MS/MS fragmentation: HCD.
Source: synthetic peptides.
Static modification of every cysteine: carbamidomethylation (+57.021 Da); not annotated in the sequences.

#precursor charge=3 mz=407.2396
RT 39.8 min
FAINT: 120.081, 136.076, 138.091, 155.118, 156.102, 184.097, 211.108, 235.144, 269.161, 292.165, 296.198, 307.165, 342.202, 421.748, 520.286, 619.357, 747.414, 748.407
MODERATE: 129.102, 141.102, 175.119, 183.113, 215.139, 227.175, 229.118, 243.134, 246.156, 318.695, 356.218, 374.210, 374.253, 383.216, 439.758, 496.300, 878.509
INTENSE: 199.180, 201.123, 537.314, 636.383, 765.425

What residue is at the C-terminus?
Arginine, R.

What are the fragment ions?
201.123 (a2), 765.425 (y6), 199.180 (int LL-CO), 636.383 (y5), 537.314 (y4), 439.758 (y7++), 229.118 (b2), 227.175 (int LL), 374.210 (y6-H2O++), 243.134 (int IE), 383.216 (y6++), 215.139 (int IE-CO), 374.253 (y3), 175.119 (y1), 878.509 (y7), 356.218 (int LIE), 246.156 (y2), 496.300 (y8++), 318.695 (y5++), 747.414 (y6-H2O), 136.076 (immonium Y), 292.165 (int YK), 342.202 (b3), 269.161 (y4++), 520.286 (y4-NH3), 211.108 (b2-H2O), 619.357 (y5-NH3)

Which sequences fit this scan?
DLLIEVYKAR [0.99]